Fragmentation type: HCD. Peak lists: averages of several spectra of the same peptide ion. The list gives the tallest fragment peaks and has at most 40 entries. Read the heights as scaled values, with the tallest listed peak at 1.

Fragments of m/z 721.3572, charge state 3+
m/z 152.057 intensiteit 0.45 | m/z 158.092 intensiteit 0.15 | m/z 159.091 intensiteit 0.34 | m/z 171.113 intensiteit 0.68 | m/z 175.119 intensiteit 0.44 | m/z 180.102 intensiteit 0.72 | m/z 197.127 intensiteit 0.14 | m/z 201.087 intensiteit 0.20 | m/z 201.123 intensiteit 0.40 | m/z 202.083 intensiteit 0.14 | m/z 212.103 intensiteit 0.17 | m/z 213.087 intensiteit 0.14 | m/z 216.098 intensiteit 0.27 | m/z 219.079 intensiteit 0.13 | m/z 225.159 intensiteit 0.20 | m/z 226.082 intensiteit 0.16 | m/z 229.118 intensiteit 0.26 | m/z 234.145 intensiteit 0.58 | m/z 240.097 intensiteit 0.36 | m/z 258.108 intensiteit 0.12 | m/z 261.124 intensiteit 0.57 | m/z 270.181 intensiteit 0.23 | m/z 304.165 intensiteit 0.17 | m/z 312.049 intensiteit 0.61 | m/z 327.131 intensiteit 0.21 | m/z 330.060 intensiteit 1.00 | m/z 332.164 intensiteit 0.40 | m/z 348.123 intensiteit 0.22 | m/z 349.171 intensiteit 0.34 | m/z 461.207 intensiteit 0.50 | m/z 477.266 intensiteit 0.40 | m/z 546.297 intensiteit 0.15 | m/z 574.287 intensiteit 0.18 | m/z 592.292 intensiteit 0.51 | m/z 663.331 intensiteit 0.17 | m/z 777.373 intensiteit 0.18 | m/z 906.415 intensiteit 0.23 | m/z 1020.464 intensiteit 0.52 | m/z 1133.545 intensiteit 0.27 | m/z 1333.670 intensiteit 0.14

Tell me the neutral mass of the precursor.
From (m/z − 1.00728) × 3 we get 2161.050 Da.

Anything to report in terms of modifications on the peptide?
The answer is yes: deamidation on N16.

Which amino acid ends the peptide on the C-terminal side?
K, that is, lysine.

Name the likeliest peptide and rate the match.
GLVEQTNSSLLNENAN(deam)KDSK - 98%

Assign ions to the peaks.
b2 171.113
y2 234.145
b3 270.181
y3 349.171
y4 477.266
y5-H2O 574.287
y5 592.292
y6 663.331
y7 777.373
y8 906.415
y9 1020.464
y10 1133.545
y12 1333.670

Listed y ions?
y2, y3, y4, y5, y6, y7, y8, y9, y10 and y12.